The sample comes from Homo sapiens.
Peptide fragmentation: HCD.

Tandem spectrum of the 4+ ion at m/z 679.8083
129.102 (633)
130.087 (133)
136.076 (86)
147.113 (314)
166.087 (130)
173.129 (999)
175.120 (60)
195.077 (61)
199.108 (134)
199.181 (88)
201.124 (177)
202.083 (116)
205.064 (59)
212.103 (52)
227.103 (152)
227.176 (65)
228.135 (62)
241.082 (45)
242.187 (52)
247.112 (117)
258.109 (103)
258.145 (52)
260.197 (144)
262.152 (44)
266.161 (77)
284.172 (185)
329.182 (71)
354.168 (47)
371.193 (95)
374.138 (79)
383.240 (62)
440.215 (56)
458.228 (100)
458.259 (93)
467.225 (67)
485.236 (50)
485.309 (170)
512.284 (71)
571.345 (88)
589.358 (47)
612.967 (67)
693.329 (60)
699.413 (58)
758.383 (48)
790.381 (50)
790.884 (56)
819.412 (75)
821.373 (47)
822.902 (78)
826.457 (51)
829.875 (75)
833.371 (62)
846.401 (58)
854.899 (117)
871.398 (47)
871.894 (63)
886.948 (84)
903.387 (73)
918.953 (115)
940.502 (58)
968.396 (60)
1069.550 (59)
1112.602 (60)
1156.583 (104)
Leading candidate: SLQELNPEM[Oxidation]GTDNDSENWKEVHK - almost certain, 99%
Modified residues: oxidation on M9
Elemental formula: C113H174N32O44S
Calculated mass: 2715.2082 Da
Bonds covered: 14 of 22
Protein match: L-lactate dehydrogenase B chain (LDHB, P07195)
Residues the ladder does not order: S1-L2, L5-E8, G10-D12, N13-D14, W18-K19
Matched peaks: 129.10 y1-H2O; 130.09 y1-NH3; 147.11 y1; 173.13 a2; 201.12 b2; 266.16 y2-H2O; 284.17 y2; 329.18 b3; 371.19 internal LQE; 374.14 internal PEM[Oxidation]; 383.24 y3; 440.22 b4-H2O; 458.23 b4; 485.24 internal QELN; 512.28 y4; 693.33 y11 2+; 826.46 y6; 829.88 y14 2+; 871.40 y15-CH4SO 2+; 871.89 y15-CH4SO 2+ M+1; 903.39 y15 2+; 940.50 y7; 1069.55 y8; 1156.58 y9
Apparently also in the isolation window: SLKELQEM[Oxidation]DKDDESLIK, charge 3, m/z 679.67; its peaks: 260.20 y2; 458.26 b4; 571.35 b5; 589.36 y5; 819.41 y7